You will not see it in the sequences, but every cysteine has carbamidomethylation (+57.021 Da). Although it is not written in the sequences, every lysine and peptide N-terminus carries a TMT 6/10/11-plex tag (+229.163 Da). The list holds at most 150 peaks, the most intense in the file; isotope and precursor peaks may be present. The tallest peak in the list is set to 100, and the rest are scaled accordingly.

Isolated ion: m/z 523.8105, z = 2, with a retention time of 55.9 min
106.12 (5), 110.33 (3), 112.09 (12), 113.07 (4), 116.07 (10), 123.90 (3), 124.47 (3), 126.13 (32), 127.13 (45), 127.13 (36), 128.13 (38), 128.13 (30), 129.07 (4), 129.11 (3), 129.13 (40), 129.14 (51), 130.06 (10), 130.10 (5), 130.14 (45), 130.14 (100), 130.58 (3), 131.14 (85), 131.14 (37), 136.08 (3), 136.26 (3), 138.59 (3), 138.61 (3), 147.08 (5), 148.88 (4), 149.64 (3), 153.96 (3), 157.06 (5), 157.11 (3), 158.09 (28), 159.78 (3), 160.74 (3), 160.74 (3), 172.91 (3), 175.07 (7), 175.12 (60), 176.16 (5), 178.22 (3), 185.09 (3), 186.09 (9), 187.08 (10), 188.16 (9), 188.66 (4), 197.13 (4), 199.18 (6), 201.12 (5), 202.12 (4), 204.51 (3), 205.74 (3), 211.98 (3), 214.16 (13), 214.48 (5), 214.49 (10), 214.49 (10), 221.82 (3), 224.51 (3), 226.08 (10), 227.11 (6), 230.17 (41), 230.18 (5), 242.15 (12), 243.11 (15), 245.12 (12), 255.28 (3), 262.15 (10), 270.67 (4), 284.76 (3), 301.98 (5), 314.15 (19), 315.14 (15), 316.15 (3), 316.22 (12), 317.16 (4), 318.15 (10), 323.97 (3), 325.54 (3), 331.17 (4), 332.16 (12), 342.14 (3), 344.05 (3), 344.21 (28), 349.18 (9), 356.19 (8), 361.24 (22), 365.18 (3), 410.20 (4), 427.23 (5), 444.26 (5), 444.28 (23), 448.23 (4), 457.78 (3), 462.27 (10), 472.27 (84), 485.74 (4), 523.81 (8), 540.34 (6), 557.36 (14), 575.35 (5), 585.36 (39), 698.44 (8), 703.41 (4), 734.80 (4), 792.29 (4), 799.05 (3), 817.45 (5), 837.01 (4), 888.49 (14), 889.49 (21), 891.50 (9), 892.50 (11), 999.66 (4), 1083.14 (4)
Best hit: NQIISSR 99%
Modifications: only the fixed ones | Elemental formula: C41[13C]4H80N13[15N]O14 | Theoretical neutral mass: 1045.6083 Da | Precursor mass error: -1.8 ppm | Protein match: Ribonucleoside-diphosphate reductase large subunit (RnrL, P48591) | Species: Drosophila melanogaster | Stretches of unproven order: none
Assignments: 130.14: tag reporter; 131.14: tag reporter; 472.27: b_2; 175.12: y_1; 129.14: tag reporter; 130.14: tag reporter; 127.13: tag reporter; 230.17: tag ion; 129.13: tag reporter; 585.36: b_3; 128.13: tag reporter; 131.14: tag reporter; 127.13: tag reporter; 126.13: tag reporter; 128.13: tag reporter; 344.21: b_1; 158.09: y_1-NH3; 444.28: a_2; 557.36: a_3; 214.16: int(QI-CO); 245.12: y_2-NH3; 332.16: y_3-NH3; 316.22: a_1; 112.09: imm(R-NH3); 242.15: int(QI); 262.15: y_2; 462.27: y_4; 349.18: y_3; 523.81: parent++; 698.44: b_4; 175.07: int(SS); 575.35: y_5; 147.08: int(SS-CO); 444.26: y_4-H2O; 157.06: int(SS-H2O); 201.12: int(IS); 703.41: y_6; 331.17: y_3-H2O; 157.11: y_1-H2O; 129.11: imm(R)

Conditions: The sample was obtained from Drosophila melanogaster. Conditions of this sample: material: whole embryos; time: 3-5 h after egg laying (post-MZT); extract: iPOND streptavidin pull-down of EdU-labelled nascent chromatin; multiplexed conditions: EdU pulse and thymidine chase replicates. Enzyme used for proteolysis: trypsin. The experiment used HCD for fragmentation.